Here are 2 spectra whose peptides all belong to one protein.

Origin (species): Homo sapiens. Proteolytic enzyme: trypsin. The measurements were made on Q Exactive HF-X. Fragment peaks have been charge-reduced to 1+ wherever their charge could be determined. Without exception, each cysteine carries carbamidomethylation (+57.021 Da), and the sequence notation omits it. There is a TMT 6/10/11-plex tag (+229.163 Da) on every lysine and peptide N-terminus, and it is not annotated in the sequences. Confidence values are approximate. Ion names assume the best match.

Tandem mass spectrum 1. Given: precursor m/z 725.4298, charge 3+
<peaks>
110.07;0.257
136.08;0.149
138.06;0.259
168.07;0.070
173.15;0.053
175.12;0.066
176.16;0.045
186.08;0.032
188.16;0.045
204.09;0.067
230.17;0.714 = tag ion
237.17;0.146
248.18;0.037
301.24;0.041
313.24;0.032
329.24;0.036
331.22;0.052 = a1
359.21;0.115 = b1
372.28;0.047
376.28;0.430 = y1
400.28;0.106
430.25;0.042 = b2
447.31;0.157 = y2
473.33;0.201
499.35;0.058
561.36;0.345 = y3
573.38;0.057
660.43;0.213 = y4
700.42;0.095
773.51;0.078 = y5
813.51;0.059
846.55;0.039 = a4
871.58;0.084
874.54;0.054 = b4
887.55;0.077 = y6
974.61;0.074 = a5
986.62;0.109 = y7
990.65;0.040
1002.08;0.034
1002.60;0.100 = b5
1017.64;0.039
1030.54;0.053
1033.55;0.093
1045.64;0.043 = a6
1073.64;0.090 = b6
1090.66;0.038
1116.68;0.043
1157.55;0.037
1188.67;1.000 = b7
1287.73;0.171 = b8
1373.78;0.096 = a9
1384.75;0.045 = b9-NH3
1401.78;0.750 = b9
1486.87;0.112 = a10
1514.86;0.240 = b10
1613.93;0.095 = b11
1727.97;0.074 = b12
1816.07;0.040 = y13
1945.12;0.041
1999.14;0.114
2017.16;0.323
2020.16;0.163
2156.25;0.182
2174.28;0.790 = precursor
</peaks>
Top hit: EASKQADVNLVNAK, 0.99

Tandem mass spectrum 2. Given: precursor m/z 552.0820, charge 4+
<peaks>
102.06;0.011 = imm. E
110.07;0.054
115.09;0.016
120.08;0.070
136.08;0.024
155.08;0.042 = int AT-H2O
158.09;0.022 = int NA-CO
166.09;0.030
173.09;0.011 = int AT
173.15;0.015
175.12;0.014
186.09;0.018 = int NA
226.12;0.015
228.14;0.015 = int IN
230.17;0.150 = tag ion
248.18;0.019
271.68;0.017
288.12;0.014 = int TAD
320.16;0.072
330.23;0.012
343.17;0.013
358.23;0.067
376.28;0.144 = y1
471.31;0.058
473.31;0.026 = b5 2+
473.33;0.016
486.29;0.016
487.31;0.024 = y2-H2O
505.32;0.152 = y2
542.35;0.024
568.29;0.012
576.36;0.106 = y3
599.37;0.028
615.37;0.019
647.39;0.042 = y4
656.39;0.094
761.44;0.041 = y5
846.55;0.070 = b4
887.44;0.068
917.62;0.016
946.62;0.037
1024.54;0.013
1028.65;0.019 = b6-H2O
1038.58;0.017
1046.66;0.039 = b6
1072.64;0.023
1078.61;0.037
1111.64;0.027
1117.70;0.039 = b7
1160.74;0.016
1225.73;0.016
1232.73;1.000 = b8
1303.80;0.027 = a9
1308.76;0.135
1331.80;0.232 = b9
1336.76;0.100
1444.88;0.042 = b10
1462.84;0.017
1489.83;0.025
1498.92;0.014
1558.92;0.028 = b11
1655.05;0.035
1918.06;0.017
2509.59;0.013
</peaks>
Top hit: SATKVTADVINAAEK, 0.99

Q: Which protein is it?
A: D-3-phosphoglycerate dehydrogenase (PHGDH, O43175).

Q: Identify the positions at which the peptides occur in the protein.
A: SATKVTADVINAAEK (55-69), EASKQADVNLVNAK (381-394).

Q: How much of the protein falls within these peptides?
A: 29 of 533 residues, which is 5%.